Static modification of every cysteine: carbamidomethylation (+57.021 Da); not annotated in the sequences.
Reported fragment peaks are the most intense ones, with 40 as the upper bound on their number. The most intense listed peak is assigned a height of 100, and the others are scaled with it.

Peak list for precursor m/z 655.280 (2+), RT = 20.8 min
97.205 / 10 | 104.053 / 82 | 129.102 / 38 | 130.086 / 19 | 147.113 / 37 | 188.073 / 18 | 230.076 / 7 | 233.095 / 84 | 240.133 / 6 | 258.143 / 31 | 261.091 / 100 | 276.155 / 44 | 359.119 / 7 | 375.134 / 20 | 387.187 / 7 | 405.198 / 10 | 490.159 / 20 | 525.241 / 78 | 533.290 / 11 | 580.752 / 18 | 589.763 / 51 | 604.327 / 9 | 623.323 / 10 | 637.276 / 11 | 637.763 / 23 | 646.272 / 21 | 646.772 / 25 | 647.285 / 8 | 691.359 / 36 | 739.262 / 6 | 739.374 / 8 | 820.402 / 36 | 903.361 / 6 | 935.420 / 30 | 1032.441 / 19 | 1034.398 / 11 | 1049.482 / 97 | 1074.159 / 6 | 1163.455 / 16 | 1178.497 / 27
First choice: MENDESAKEEK
How sure: 90%
Competing matches: nothing close
Modified residues: none | Backbone bonds with an ion: 10 of 10 | Source protein: Myelin expression factor 2 (MYEF2, Q9P2K5) | Species: Homo sapiens | Order not shown by the fragments: none
Assignments: 147.11 y1, 276.16 y2, 405.20 y3, 533.29 y4, 604.33 y5, 691.36 y6, 820.40 y7, 935.42 y8, 1049.48 y9, 525.24 y9 2+, 589.76 y10 2+, 261.09 b2, 375.13 b3, 490.16 b4, 1034.40 b9, 1163.46 b10, 129.10 y1-H2O, 130.09 y1-NH3, 258.14 y2-H2O, 387.19 y3-H2O, 1032.44 y9-NH3, 580.75 y10-H2O 2+, 233.10 a2, 646.27 precursor-H2O 2+, 646.77 precursor-NH3 2+, 230.08 internal ND, 359.12 internal END, 104.05 imm(M)

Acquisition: Origin (species): Homo sapiens. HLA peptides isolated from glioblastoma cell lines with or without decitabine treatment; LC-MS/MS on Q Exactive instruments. Fragmentation technique: HCD.